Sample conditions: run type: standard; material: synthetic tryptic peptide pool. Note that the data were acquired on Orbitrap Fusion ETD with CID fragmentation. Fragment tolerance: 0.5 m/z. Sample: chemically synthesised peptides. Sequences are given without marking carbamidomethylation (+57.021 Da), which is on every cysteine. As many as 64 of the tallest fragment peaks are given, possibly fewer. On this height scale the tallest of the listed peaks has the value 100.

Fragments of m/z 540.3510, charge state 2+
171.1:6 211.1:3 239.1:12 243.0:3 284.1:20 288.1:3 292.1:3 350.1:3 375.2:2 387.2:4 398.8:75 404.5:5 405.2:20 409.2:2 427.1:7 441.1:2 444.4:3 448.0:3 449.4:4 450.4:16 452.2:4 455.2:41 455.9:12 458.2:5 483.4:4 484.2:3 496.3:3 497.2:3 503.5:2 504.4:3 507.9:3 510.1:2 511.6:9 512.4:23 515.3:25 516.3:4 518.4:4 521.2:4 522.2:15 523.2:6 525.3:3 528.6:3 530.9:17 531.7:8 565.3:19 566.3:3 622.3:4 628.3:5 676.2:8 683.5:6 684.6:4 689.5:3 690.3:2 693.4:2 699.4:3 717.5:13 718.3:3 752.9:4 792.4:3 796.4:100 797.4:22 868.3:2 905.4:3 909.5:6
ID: VALPALGAVLR
Match probability: 99%
Modifications: none
Monoisotopic mass: 1078.6863 Da
Precursor error: +1.1 ppm
Share of listed intensity explained: 58%
Neutral mass: 1078.687 Da
Peptide ends: one end was not made by the enzyme
Stretches of unproven order: V1-A2, L10-R11
Matched peaks:
m/z 171.1: b2+
m/z 284.1: b3+
m/z 288.1: y2+
m/z 387.2: y3+
m/z 398.8: y8++
m/z 452.2: b5+
m/z 455.2: y9++
m/z 458.2: y4+
m/z 515.3: y5+
m/z 516.3: y5+ isotope
m/z 565.3: b6+
m/z 566.3: b6+ isotope
m/z 622.3: b7+
m/z 628.3: y6+
m/z 693.4: b8+
m/z 699.4: y7+
m/z 792.4: b9+
m/z 796.4: y8+
m/z 797.4: y8+ isotope
m/z 909.5: y9+